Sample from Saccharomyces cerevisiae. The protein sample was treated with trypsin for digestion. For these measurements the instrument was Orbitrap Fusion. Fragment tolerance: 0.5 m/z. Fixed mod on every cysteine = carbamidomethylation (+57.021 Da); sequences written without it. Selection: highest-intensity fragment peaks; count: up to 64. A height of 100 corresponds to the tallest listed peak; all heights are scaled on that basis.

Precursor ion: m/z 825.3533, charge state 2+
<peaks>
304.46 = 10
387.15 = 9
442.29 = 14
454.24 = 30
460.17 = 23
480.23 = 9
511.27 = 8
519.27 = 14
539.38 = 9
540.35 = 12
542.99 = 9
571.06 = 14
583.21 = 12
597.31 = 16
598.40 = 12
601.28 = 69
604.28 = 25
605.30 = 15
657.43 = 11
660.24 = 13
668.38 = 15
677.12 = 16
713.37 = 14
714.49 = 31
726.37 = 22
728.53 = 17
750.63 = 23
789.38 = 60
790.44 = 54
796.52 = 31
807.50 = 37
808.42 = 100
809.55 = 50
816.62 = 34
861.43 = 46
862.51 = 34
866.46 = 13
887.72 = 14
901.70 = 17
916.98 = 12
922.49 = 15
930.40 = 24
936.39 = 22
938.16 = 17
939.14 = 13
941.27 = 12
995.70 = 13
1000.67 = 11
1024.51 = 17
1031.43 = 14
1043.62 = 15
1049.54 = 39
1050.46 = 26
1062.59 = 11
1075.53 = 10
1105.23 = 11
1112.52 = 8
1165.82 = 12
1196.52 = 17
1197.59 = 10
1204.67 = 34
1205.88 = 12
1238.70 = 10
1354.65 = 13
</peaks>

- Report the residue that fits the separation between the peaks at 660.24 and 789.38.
  The gap is 129.14, which matches glutamate (E), residue mass 129.04.

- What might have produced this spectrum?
  TDEGGEAEFIFGTYN
Confidence: 99%

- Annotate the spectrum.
  454.24: y4
460.17: b5
601.28: y5
660.24: b7
714.49: y6
789.38: b8
816.62: precursor-H2O++
861.43: y7
936.39: b9
1031.43: b10-H2O
1049.54: b10
1050.46: b10 isotope
1196.52: b11
1197.59: b11 isotope
1354.65: b13

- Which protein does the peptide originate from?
  Actin-related protein 7 (ARP7, Q12406), residues 39 to 53.

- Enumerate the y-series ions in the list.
  y4, y5, y6 and y7.